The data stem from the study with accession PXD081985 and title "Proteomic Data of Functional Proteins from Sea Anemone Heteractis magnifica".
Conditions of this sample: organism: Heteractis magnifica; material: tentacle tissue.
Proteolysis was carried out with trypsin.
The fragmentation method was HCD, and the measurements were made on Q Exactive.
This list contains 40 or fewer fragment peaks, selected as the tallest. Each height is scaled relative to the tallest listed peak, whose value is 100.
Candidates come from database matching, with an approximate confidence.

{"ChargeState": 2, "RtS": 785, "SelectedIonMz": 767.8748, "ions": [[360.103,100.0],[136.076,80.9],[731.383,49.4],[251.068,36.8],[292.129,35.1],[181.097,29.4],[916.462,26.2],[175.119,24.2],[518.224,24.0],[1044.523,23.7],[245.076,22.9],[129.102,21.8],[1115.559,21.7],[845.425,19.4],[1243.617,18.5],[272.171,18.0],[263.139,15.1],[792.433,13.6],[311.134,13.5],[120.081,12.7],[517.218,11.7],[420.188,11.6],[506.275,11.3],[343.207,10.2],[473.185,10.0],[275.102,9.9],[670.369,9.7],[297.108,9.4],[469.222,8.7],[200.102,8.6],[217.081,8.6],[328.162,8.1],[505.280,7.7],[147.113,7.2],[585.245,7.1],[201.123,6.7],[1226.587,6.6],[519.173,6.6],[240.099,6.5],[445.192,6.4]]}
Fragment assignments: 175.12 -> y1; 272.17 -> y2; 343.21 -> y3; 506.28 -> y4; 731.38 -> y7; 845.43 -> y8; 916.46 -> y9; 1044.52 -> y10; 1115.56 -> y11; 1243.62 -> y12; 292.13 -> b2; 420.19 -> b3; 1226.59 -> y12-NH3; 275.10 -> b2-NH3; 200.10 -> internal-QA; 328.16 -> internal-QQA; 136.08 -> immonium Y
Proposed peptide: YQQAQANPGAYAPR
How sure: 0.99
Mods: none
Molecular formula: C67H99N21O21
Monoisotopic mass: 1533.7324 Da
Explained intensity: 49%
Backbone bonds with an ion: 10 of 13
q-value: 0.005
Order taken from the database: Y1-Q2, P8-A10